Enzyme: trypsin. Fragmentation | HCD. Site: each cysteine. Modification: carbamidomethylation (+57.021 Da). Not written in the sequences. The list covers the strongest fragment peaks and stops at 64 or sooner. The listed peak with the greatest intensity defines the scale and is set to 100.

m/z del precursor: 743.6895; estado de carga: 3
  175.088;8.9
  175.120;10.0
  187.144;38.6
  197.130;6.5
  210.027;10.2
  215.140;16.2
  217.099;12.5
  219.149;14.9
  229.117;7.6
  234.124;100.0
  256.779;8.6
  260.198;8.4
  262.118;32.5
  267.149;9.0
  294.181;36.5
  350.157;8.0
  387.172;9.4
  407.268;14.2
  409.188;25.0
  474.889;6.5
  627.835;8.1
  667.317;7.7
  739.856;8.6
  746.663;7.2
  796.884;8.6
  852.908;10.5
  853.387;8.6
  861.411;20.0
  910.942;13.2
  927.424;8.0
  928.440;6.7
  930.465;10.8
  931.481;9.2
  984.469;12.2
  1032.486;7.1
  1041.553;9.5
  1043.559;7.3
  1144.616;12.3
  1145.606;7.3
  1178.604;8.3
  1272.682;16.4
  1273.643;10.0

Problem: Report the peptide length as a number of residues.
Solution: 18 residues long.

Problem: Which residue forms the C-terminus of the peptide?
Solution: The residue is lysine (K).

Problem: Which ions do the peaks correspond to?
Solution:
mz,ion
294.181,y2+
407.268,y3+
1041.553,y8+
1178.604,y9+
739.856,y12++
796.884,y13++
861.411,y14++
910.942,y15++
984.469,y16++
262.118,b2+
409.188,b3+
234.124,a2+
229.117,int(VE)

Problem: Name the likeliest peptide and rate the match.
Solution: NFFVENNADHINFMEIFK, very strong

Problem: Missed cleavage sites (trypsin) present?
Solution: No.